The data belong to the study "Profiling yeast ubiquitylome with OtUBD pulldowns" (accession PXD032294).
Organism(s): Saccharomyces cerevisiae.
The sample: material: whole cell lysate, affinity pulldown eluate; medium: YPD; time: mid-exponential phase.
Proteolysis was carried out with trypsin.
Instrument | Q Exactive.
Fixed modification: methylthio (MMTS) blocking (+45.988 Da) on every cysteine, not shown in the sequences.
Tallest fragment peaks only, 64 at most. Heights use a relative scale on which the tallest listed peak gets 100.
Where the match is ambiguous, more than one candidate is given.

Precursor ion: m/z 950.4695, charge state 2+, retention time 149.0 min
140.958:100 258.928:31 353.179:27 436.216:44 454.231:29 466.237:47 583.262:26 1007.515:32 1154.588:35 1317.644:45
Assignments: 466.237 [y3] | 1007.515 [y8] | 1154.588 [y9] | 1317.644 [y10] | 353.179 [b3] | 454.231 [b4] | 583.262 [b5] | 436.216 [b4-H2O]
Possible peptides:
  (pyro)-QQITEYFNTNIVQYR, 0.90
Modified residues: cyclisation to pyroglutamate on the N-terminus
Calculated monoisotopic mass: 1898.9163 Da
Mass error: +4.3 ppm
Matched intensity: 69%
Cleavages seen: 6 of 14
Precursor neutral mass: 1898.924 Da
Stretches of unproven order: Q1-I3, N8-V12, Q13-R15